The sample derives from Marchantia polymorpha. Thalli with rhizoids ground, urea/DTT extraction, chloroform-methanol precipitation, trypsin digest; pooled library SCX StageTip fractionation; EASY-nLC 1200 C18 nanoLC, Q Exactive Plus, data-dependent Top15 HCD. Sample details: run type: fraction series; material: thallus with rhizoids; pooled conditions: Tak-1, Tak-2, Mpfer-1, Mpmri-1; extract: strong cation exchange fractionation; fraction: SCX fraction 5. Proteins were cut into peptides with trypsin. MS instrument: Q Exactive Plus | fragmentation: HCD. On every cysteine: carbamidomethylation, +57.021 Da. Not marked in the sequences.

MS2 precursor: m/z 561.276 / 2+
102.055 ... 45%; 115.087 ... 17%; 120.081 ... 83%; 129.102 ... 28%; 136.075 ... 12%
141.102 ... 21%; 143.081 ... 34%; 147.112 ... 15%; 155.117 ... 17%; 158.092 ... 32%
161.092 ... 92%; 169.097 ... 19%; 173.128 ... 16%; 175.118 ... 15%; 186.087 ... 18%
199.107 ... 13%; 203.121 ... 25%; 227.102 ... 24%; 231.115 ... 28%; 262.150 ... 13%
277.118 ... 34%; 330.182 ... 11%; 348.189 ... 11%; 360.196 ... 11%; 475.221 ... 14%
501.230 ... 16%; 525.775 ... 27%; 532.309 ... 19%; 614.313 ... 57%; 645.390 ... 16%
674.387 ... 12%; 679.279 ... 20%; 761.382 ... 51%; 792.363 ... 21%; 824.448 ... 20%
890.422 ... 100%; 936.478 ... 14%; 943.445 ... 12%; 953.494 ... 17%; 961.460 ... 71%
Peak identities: 102.06 -> immonium E; 120.08 -> immonium F; 143.08 -> y2-H2O; 161.09 -> y2; 227.10 -> b2-NH3; 277.12 -> internal FE; 501.23 -> b4; 614.31 -> b5; 761.38 -> b6; 890.42 -> b7; 943.45 -> b8-H2O; 961.46 -> b8
Plausible peptides: {"KDQELFEAAA": "99%"}
Modifications: none
Elemental formula: C49H76N12O18
Monoisotopic mass: 1120.5401 Da
Bonds covered: 5 of 9
Order not shown by the fragments: K1-E4